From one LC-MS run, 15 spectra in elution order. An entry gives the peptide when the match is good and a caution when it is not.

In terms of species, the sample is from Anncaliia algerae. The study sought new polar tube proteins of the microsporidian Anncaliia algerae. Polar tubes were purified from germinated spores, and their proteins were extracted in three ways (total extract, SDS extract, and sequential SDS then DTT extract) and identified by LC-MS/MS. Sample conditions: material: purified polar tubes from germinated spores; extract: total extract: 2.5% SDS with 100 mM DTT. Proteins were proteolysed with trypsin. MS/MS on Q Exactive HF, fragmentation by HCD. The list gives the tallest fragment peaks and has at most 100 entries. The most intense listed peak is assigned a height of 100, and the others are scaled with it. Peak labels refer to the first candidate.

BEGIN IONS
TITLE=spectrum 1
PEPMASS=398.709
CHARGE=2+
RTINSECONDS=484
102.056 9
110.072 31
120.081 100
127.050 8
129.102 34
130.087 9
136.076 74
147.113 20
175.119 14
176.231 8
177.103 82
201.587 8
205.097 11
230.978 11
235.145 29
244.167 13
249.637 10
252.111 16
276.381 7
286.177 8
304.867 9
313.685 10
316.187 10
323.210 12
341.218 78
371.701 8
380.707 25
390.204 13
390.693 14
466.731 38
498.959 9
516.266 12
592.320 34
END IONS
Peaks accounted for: Imm-F 120.081, a2 177.103, y3 341.218, y6 592.320, y1-H2O 129.102, Imm-H 110.072, y1 147.113, int. GGH 252.111, y2 244.167, y3-H2O 323.210, b2 205.097, y1-NH3 130.087
ID: GFGGHPPK
Confidence: 70%
Runners-up: anything else (confidence 30%)

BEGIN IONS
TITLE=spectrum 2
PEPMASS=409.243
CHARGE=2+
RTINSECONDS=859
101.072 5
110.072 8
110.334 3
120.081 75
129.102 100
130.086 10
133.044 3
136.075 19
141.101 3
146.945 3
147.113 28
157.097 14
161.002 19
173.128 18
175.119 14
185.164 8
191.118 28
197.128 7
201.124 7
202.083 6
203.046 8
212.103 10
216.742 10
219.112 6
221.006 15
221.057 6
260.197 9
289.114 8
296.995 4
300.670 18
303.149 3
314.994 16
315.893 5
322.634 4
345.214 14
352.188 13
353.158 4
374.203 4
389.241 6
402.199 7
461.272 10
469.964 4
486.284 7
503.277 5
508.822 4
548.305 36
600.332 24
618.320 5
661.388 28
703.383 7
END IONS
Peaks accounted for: a2 129.102, y5 548.305, y1 147.113, y6 661.388, b2 157.097, y4 461.272, y1-NH3 130.086, y2 260.197, int. SSN 289.114, int. ISSN 402.199
ID: GVISSNLK
Confidence: 85%
Runners-up: anything else (confidence 15%)
Calculated monoisotopic mass: 816.4705 Da
Explained intensity: 37%
Species: Anncaliia algerae
Order not shown by the fragments: G1-V2, S5-N6

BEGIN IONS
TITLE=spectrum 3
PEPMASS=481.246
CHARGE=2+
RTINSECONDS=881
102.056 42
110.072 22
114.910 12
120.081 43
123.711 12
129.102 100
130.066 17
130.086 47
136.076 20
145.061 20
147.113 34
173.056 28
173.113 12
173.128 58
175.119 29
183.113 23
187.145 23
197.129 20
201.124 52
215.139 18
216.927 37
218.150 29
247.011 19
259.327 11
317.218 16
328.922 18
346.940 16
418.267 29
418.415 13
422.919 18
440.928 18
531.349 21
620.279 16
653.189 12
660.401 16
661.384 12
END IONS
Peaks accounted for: y1-H2O 129.102, y2-NH3 201.124, y1-NH3 130.086, Imm-E 102.056, y1 147.113, y4 418.267, y2 218.150, b2 173.056, y5 531.349, a2 145.061, y3 317.218
ID: DGEEITVAK
Confidence: 99%
Runners-up: none in contention
Calculated monoisotopic mass: 960.4764 Da
Explained intensity: 45%
Order not shown by the fragments: D1-G2

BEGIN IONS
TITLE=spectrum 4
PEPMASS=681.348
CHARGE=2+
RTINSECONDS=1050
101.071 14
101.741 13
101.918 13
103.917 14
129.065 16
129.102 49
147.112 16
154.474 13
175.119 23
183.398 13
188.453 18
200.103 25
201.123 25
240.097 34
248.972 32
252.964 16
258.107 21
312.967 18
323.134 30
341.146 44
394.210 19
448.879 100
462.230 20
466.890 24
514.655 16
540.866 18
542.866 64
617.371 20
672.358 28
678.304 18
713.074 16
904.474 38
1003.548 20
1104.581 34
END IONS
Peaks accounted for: y1-H2O 129.102, b3-H2O 341.146, y8 904.474, b2-H2O 240.097, y10 1104.581, b2 258.107, y4 462.230, y9 1003.548, y6 678.304, y1 147.112, Imm-Q 101.071
ID: EQTVLLTDSNNK
Confidence: 95%
Runners-up: none in contention
Calculated monoisotopic mass: 1360.6834 Da
Explained intensity: 35%
Species: Anncaliia algerae
Order not shown by the fragments: E1-Q2, T7-D8, S9-N11

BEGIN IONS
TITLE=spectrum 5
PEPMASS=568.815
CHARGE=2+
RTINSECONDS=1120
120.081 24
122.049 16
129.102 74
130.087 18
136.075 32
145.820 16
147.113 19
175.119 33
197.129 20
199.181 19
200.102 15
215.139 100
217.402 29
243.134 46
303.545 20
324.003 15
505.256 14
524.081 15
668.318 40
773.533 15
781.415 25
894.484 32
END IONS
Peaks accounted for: a2 215.139, y1-H2O 129.102, b2 243.134, y5 668.318, Imm-Y 136.075, y7 894.484, y6 781.415, y1 147.113, y1-NH3 130.087, y4 505.256
ID: EILLYDKDK
Confidence: 95%
Runners-up: none in contention
Calculated monoisotopic mass: 1135.6125 Da
Explained intensity: 63%
Species: Anncaliia algerae
Order not shown by the fragments: E1-I2, D6-D8

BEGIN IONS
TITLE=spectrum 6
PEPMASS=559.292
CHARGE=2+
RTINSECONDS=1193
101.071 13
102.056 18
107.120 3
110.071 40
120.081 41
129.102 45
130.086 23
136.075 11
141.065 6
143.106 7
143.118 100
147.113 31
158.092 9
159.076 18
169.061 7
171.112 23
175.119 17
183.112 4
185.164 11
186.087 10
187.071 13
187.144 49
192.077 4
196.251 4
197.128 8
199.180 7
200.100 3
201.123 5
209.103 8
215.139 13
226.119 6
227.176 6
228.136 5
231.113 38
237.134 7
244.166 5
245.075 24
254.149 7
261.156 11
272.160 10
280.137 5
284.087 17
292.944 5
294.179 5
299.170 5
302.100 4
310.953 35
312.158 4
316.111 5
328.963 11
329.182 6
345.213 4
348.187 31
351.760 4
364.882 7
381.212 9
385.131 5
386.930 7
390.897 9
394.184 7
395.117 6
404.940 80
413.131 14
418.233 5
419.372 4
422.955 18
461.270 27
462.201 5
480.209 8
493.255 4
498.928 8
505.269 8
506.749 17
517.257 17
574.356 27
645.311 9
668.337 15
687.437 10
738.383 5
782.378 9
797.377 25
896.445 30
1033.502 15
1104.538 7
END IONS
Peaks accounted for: y1-H2O 129.102, y1 147.113, y3 348.187, y5 574.356, y4 461.270, y1-NH3 130.086, a1 102.056, a2 159.076, b3-H2O 284.087, b4-H2O 413.131, b2 187.071, y2 261.156, y6 687.437, b2-H2O 169.061, b3 302.100
ID: EGDEIILSNK
Confidence: 99%
Runners-up: none in contention
Calculated monoisotopic mass: 1116.5663 Da
Explained intensity: 24%
Order not shown by the fragments: E1-G2
Probable second peptide in the scan: GITINAAHVEYSTAAR [z=3] - b2 171.112, y1 175.119, b3 272.160, y5 505.269, y6 668.337, y7 797.377, y8 896.445, y9 1033.502, y10 1104.538

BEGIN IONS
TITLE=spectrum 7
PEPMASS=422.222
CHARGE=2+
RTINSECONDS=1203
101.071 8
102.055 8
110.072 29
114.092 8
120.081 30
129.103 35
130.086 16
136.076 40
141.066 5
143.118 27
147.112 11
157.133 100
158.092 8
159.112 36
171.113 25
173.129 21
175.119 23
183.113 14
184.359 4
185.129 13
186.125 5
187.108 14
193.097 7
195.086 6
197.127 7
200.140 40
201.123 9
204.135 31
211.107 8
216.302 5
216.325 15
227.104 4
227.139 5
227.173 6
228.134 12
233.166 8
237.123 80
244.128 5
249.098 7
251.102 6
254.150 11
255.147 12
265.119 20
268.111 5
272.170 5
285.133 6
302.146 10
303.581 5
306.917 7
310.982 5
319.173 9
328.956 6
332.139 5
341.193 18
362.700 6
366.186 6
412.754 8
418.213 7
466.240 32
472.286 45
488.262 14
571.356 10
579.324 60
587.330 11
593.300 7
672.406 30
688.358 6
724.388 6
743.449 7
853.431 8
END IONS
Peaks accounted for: a2 237.123, y5 579.324, Imm-Y 136.076, y4 466.240, Imm-F 120.081, y1 175.119, b2 265.119, y3-NH3 302.146, y3 319.173, y1-NH3 158.092
ID: TYLFSGR
Confidence: 55%
Runners-up: anything else (confidence 45%)

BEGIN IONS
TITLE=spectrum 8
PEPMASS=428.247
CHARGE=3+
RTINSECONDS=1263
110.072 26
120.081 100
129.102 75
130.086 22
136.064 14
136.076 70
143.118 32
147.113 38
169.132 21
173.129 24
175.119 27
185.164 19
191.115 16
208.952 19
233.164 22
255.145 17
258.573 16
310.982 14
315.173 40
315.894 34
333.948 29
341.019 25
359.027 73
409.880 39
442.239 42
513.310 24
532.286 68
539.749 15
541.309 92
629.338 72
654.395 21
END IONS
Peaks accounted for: none made
ID: no confident match

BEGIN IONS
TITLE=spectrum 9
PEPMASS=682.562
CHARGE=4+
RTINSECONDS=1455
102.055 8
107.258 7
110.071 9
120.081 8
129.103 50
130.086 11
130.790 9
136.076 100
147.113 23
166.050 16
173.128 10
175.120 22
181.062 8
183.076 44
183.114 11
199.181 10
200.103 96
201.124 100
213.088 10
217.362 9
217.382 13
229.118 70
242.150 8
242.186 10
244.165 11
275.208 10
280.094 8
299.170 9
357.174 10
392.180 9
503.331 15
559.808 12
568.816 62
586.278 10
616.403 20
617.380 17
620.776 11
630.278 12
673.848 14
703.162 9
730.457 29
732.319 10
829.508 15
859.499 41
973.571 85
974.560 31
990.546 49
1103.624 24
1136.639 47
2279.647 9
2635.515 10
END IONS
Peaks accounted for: b2 200.103, y8 990.546, b2-NH3 183.076, y7 859.499, y6 730.457, y9 1103.624, y1 175.120, y4 503.331, int. QVE 357.174, b3 299.170, Imm-E 102.055
ID: AQVEGEKDM(+15.99)C(+57.02)GGC(+57.02)DALMELNSLKR
Confidence: 90%
Runners-up: none in contention
Calculated monoisotopic mass: 2726.2132 Da
Explained intensity: 28%
Species: Anncaliia algerae
Order not shown by the fragments: A1-Q2, E4-A15, L19-N20, S21-K23

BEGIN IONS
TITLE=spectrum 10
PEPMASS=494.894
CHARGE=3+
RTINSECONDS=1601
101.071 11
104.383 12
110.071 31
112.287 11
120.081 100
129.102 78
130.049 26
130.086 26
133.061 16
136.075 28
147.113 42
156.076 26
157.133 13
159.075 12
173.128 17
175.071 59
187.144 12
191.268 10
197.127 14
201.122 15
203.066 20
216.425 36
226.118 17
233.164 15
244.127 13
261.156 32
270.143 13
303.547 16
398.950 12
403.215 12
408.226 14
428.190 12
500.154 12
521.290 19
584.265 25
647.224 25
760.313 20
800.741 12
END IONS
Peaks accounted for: Imm-F 120.081, y1-H2O 129.102, a2 175.071, y1 147.113, y2 261.156, Imm-H 110.071, y1-NH3 130.086, y9^2 584.265, b2 203.066, int. SI-CO 173.128, int. SI 201.122, y3 408.226, y2-NH3 244.127, int. DC(+57.02)SH 500.154, y6^2 403.215
ID: DSIDC(+57.02)SHFIFNK
Confidence: 95%
Runners-up: none in contention
Calculated monoisotopic mass: 1481.6609 Da
Explained intensity: 56%
Species: Anncaliia algerae
Order not shown by the fragments: D1-S2, D4-S6, H7-I9

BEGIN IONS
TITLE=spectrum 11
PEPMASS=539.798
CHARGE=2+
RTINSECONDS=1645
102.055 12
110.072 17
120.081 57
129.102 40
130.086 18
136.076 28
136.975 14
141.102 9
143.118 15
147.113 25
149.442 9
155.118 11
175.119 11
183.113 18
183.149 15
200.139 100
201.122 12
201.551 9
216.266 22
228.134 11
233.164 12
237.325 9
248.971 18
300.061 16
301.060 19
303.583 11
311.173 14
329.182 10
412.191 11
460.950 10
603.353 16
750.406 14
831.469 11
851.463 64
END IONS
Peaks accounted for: a2 200.139, y7 851.463, Imm-F 120.081, int. LS-H2O 183.113, y6 750.406, b3-H2O 311.173, int. LS 201.122, Imm-E 102.055, b2 228.134, y1 175.119, b3 329.182
ID: NITFVLSER
Confidence: 70%
Runners-up: anything else (confidence 30%)

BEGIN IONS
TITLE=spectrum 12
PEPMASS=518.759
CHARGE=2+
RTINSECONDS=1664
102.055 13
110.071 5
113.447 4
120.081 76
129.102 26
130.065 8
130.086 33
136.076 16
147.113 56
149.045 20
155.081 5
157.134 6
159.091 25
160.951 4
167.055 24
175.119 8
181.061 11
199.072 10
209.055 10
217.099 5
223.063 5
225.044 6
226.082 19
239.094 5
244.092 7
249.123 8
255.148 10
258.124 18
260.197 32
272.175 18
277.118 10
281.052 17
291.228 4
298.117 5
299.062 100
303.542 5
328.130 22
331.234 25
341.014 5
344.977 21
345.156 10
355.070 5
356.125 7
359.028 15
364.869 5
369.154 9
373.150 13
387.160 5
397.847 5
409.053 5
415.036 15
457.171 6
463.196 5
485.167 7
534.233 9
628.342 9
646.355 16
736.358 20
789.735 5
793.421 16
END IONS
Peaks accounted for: Imm-F 120.081, y1 147.113, y1-NH3 130.086, y2 260.197, y1-H2O 129.102, y3 331.234, Imm-W 159.091, b2-H2O 226.082, y6 793.421, y5 646.355, a1 102.055, b3-H2O 373.150, int. FEWA 534.233, y5-H2O 628.342, b2 244.092, int. FEW 463.196
ID: ENFEWAIK
Confidence: 85%
Runners-up: anything else (confidence 15%)
Calculated monoisotopic mass: 1035.5025 Da
Explained intensity: 42%
Species: Anncaliia algerae
Order not shown by the fragments: E1-N2, E4-W5

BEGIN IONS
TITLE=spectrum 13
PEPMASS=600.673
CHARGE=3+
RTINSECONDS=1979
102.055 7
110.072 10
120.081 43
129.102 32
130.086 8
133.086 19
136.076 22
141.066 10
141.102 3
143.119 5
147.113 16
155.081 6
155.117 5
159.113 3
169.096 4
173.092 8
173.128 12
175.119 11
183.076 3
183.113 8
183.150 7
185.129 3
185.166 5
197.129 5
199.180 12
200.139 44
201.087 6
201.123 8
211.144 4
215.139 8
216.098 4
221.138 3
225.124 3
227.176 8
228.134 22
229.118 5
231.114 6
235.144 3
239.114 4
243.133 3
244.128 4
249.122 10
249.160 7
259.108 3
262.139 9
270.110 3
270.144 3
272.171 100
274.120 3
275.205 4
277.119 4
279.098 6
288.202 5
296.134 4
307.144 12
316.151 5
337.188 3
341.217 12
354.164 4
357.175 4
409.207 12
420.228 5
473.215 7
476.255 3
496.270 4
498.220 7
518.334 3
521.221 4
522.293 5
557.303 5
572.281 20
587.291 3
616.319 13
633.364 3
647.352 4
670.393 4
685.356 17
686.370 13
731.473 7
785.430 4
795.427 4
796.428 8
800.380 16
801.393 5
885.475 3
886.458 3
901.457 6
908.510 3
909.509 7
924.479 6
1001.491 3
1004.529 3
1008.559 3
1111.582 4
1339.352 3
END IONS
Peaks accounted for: y2 272.171, a2 200.139, Imm-F 120.081, b2 228.134, b3 341.217, y1 175.119, y5 557.303, y10-NH3 1111.582, y6 670.393, y8 885.475
ID: NILIAFDKNTLVADPR
Confidence: 40%
Runners-up: anything else (confidence 60%)

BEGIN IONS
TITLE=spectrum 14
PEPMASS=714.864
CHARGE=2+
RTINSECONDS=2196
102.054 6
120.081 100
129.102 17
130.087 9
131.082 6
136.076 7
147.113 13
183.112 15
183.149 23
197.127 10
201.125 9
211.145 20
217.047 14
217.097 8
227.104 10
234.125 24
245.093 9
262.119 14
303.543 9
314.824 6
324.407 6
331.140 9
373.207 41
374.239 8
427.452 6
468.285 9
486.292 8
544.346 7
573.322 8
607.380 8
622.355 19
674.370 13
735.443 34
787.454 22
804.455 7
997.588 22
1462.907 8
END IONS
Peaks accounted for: Imm-F 120.081, a2 234.125, y1-H2O 129.102, b2 262.119, y1 147.113, b3-H2O 331.140, y1-NH3 130.087, b2-NH3 245.093, y4 374.239, y6 544.346, Imm-E 102.054
ID: NFSFEM(+15.99)LGIGGLK
Confidence: 90%
Runners-up: none in contention
Calculated monoisotopic mass: 1427.7119 Da
Explained intensity: 38%
Species: Anncaliia algerae
Order not shown by the fragments: N1-F2, S3-L7, G8-I9, G10-L12

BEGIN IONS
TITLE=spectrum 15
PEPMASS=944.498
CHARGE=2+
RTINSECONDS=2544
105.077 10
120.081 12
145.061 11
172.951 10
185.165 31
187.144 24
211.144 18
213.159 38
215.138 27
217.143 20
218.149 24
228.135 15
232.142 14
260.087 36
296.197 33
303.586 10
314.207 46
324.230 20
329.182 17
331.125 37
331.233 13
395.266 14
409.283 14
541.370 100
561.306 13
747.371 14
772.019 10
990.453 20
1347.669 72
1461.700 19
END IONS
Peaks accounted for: y11 1347.669, b3 314.207, b2 213.159, b3-H2O 296.197, a2 185.165, int. TL 215.138, int. TL-CO 187.144, y8 990.453, y12 1461.700, int. TLN 329.182, int. LN 228.135, y2 232.142, b4-H2O 409.283, y6 747.371, y5 561.306, Imm-F 120.081
ID: LVTLNPFLNEWSIEGR
Confidence: 95%
Runners-up: none in contention
Calculated monoisotopic mass: 1886.9890 Da
Explained intensity: 55%
Species: Anncaliia algerae
Order not shown by the fragments: L1-V2, P6-L8, N9-E10, S12-E14, G15-R16